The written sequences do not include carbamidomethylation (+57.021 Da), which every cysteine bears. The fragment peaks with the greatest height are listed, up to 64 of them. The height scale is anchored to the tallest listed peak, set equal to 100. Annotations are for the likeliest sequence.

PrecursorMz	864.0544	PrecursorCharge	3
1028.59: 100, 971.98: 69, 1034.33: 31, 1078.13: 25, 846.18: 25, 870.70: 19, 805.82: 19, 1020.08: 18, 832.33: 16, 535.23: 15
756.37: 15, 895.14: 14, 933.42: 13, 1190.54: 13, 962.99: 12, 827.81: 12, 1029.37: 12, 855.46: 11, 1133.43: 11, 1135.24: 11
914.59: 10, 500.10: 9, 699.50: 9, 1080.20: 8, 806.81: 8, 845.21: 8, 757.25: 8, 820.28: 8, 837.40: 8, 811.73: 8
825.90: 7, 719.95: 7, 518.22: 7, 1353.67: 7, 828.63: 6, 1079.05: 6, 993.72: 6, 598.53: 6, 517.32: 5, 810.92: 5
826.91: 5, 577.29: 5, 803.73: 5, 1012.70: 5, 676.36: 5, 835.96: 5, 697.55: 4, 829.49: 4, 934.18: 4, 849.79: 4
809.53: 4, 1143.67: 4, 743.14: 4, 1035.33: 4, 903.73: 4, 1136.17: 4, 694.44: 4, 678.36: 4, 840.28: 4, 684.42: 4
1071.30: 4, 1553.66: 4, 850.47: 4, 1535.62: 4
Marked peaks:
b5-H2O 517.32
b5-NH3 518.22
b5 535.23
y13++ 684.42
y15++ 756.37
y16++ 820.28
b17++ 827.81
y18++ 914.59
b9-H2O 933.42
y19-H2O++ 962.99
y19++ 971.98
y20++ 1028.59
y21++ 1078.13
y22++ 1135.24
b16-NH3 1535.62
Leading candidate: SSFNVIDTSQGSGTGNTAM[Oxidation]TYHNGK
Assignment confidence: 0.90
Mods: oxidation on M19
Theoretical neutral mass: 2589.1402 Da
Matched intensity: 44%
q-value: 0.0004
Organism: Ceratopteris richardii
Observed mass: 2589.141 Da
Residues the ladder does not order: S1-F3, T8-S9, G11-S12, G13-T17, A18-K25

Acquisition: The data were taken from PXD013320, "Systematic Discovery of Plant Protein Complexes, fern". The sample analysed here came from Ceratopteris richardii. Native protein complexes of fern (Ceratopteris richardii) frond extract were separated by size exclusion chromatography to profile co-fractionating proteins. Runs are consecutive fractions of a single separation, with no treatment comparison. Sample details: run type: fraction series; material: frond extract; extract: native extract, size exclusion chromatography. Enzyme: trypsin. Data were collected on Orbitrap Fusion. MS2 resolution: low (0.5 m/z tolerance).